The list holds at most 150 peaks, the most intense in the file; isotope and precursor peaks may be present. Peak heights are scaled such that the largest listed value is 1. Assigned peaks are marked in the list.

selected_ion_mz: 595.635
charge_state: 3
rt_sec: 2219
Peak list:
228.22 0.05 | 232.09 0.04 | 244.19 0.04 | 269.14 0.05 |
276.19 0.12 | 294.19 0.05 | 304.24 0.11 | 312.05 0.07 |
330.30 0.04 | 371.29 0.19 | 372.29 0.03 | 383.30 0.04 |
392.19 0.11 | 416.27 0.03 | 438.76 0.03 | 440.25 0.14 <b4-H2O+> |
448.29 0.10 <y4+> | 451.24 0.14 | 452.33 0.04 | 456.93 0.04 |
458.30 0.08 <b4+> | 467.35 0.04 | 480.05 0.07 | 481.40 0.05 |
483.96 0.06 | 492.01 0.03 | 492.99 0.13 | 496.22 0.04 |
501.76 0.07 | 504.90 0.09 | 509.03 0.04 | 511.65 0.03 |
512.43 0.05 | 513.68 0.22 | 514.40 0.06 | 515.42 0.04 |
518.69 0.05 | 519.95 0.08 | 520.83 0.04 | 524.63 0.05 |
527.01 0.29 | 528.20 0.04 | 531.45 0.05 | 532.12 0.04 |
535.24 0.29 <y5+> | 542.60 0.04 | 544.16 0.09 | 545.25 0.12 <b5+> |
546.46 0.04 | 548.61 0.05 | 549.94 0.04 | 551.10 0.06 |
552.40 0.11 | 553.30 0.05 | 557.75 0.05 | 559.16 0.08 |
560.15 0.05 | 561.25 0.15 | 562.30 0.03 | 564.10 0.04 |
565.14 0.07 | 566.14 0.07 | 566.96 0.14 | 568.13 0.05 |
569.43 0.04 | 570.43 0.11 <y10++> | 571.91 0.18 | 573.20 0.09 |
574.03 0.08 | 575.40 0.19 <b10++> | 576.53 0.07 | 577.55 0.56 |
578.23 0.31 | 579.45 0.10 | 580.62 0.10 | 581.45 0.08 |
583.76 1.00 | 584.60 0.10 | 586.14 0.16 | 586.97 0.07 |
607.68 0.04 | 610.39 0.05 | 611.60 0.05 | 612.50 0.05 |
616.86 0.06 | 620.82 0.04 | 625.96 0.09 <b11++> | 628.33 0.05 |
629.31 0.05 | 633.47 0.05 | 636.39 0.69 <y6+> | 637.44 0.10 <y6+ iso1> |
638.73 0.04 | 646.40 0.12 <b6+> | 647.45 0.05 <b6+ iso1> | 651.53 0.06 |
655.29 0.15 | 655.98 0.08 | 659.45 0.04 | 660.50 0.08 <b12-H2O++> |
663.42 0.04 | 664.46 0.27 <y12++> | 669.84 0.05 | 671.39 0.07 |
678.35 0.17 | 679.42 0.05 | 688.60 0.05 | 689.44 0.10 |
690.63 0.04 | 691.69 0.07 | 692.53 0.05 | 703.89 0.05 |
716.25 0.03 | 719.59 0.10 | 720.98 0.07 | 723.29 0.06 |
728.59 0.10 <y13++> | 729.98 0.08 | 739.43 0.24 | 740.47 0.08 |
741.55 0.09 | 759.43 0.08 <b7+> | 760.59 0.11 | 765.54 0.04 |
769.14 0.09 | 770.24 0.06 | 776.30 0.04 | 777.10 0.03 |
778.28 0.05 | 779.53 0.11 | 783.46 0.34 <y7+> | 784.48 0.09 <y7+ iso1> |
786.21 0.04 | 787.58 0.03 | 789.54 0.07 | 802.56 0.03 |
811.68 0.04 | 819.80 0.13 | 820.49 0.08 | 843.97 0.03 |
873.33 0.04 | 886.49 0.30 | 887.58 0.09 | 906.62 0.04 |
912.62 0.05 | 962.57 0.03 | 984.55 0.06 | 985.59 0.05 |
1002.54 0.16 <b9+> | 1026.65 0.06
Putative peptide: ETVQSTLNEFTSSLTK
Chance of being right: 99%
Mods: none | Explained intensity: 23% | Taxon: Mycobacterium tuberculosis | Observed mass: 1783.883 Da | Residues the ladder does not order: E1-V3, N8-E9, S13-K16

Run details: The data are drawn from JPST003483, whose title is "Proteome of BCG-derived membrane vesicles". In terms of species, the sample is from Mycobacterium tuberculosis variant bovis BCG. Sample details: strain: BCG; material: membrane vesicles; extract: SDS-PAGE in-gel tryptic digest. Digestion of the proteins employed trypsin. Acquisition instrument: LTQ Orbitrap Velos Pro. MS2 resolution: low (0.5 m/z tolerance).